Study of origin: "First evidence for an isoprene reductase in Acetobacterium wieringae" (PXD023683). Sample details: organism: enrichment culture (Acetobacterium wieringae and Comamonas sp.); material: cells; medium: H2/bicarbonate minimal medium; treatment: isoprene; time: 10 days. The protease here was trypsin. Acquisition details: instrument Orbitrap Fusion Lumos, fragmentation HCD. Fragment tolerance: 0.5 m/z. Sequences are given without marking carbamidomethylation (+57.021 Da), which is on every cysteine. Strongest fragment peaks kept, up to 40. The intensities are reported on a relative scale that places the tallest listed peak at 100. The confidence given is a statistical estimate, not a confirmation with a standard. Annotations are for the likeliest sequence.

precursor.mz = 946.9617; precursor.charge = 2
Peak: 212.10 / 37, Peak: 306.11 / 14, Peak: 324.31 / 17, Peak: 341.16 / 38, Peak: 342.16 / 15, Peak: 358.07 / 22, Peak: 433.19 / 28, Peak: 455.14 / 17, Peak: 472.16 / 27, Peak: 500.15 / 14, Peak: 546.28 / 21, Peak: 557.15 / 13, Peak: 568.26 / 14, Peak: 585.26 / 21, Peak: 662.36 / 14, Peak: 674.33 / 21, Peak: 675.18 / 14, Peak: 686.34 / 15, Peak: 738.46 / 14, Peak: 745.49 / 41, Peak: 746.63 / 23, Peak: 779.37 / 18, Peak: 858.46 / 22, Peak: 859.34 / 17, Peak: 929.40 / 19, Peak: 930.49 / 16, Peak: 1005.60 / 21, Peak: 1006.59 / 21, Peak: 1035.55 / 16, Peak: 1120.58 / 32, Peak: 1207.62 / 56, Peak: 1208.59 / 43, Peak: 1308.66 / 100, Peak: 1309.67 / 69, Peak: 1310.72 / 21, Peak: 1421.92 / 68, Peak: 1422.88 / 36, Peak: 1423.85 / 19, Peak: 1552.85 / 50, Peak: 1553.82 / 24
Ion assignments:
* 433.19 = y4
* 546.28 = y5
* 674.33 = y6
* 745.49 = y7
* 858.46 = y8
* 1005.60 = y9
* 1120.58 = y10
* 1207.62 = y11
* 1308.66 = y12
* 1421.92 = y13
* 1552.85 = y14
* 212.10 = b2
* 341.16 = b3
* 472.16 = b4
* 585.26 = b5
* 686.34 = b6
* 1035.55 = b9
* 455.14 = b4-NH3
* 568.26 = b5-NH3
* 746.63 = y7 isotope
* 1208.59 = y11 isotope
* 1309.67 = y12 isotope
* 1422.88 = y13 isotope
* 1553.82 = y14 isotope
Best match: NPEMLTSDFLAQIGSNR (99%)
Modified residues: none
Calculated monoisotopic mass: 1891.9098 Da
Explained intensity: 76%
Order taken from the database: N1-P2, G14-R17